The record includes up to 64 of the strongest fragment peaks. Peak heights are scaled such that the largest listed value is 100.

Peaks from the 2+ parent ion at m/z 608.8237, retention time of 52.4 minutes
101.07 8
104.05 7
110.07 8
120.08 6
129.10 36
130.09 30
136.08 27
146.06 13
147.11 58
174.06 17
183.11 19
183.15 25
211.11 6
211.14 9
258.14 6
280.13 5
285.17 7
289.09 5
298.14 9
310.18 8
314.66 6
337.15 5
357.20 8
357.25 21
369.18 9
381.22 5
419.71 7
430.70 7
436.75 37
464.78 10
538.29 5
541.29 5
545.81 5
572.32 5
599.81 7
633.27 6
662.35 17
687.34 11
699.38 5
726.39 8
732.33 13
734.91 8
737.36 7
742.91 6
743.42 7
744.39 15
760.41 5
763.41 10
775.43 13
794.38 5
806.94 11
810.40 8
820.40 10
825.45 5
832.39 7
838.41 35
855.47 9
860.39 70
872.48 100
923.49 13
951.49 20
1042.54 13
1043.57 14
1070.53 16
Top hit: (ac)-MDTSRVQPIK
Conf.: high
Modified residues: acetylation on the N-terminus
Formula: C51H89N15O17S
Calculated mass: 1215.6282 Da
Intensity explained: 37%
Bonds covered: 6 of 9
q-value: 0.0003
From protein: Small ribosomal subunit protein eS28 (Rps28, P62858)
Position in protein: 1-10
What each peak is: 101.07 is immonium Q, 104.05 is immonium M, 129.10 is y1-H2O, 130.09 is y1-NH3, 146.06 is a1, 147.11 is y1, 174.06 is b1, 289.09 is b2, 357.25 is y3, 430.70 is b7^2, 464.78 is y8^2, 599.81 is precursor-H2O^2, 633.27 is b5, 732.33 is b6, 832.39 is a7, 860.39 is b7, 1042.54 is a9, 1070.53 is b9

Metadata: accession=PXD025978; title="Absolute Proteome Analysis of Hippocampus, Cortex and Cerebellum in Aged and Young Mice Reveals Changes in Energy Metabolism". Origin (species): Mus musculus. Sample details: strain: C57BL/10J; extract: SDS lysate, MED FASP LysC and trypsin digest. Digested with trypsin. Acquisition details: instrument Q Exactive HF, fragmentation HCD.